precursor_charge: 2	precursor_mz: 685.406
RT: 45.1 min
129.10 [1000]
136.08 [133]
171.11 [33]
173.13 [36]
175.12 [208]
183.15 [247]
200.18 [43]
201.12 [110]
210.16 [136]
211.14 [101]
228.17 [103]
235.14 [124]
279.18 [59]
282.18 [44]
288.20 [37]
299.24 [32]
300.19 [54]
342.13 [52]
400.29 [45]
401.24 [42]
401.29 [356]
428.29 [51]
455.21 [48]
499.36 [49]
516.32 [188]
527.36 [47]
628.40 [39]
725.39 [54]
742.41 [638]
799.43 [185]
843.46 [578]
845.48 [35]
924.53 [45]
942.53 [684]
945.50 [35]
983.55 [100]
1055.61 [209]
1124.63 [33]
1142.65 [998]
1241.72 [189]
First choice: KVSIVTPEDILR
Probability: 0.99
Formula: C61H108N16O19
Monoisotopic mass: 1368.7977 Da
Share of listed intensity explained: 72%
Backbone bonds with an ion: 10 of 11
Species: Homo sapiens
Explained peaks:
* 173.13 = int. SI-CO
* 175.12 = y1+
* 200.18 = a2+
* 201.12 = int. SI
* 210.16 = b2-H2O+
* 211.14 = b2-NH3+
* 228.17 = b2+
* 282.18 = int. VSI-H2O
* 288.20 = y2+
* 300.19 = int. VSI
* 342.13 = int. PED
* 400.29 = a4+
* 401.24 = int. SIVT
* 401.29 = y3+
* 428.29 = b4+
* 455.21 = int. PEDI
* 499.36 = a5+
* 516.32 = y4+
* 527.36 = b5+
* 725.39 = y6-NH3+
* 742.41 = y6+
* 843.46 = y7+
* 924.53 = y8-H2O+
* 942.53 = y8+
* 1055.61 = y9+
* 1124.63 = y10-H2O+
* 1142.65 = y10+
* 1241.72 = y11+

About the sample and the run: The sample derives from Homo sapiens. Ions fragmented via HCD.